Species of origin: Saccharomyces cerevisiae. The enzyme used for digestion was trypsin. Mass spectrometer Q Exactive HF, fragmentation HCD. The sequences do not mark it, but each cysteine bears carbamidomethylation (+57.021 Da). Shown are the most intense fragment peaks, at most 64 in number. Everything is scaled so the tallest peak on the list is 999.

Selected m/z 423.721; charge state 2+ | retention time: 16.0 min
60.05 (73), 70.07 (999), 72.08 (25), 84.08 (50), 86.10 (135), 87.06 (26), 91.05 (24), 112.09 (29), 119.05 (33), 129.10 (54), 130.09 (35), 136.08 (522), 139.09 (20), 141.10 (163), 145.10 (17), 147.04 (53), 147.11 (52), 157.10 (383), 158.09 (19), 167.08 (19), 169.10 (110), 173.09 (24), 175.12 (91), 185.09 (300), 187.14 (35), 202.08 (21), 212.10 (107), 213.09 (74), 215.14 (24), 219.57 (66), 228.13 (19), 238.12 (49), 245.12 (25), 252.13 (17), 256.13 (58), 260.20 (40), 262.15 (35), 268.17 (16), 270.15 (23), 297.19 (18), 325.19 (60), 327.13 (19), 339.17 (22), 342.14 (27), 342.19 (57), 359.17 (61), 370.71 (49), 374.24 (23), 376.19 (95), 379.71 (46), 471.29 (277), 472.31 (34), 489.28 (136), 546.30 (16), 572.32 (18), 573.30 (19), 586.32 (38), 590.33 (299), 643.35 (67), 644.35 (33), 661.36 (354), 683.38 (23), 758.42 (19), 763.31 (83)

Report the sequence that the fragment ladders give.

The precursor at m/z 423.721 with charge 2+ has a neutral mass of 845.427 Da.

y series, read from the C-terminus, starting from water plus a proton (19.018):
y1 147.11: +128.09 = K
y2 260.20: +113.09 = L/I
y3 374.24: +114.04 = N
y4 471.29: +97.05 = P
y5 586.32: +115.03 = D
y6 683.38: +97.06 = P
Taking the last y ion from MH+ leaves 163.05 = Y

Peptide: YPDPNIK | calculated mass: 845.428 Da. The mass differences alone cannot distinguish L from I.

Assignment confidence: confident
Identified fragments:
70.07  imm P
84.08  imm K-NH3
86.10  imm L/I
87.06  imm N
129.10  y1-H2O
130.09  y1-NH3
136.08  imm Y
147.11  y1
260.20  y2
325.19  internal PNI
327.13  internal DPN
342.19  y6++
374.24  y3
471.29  y4
586.32  y5
683.38  y6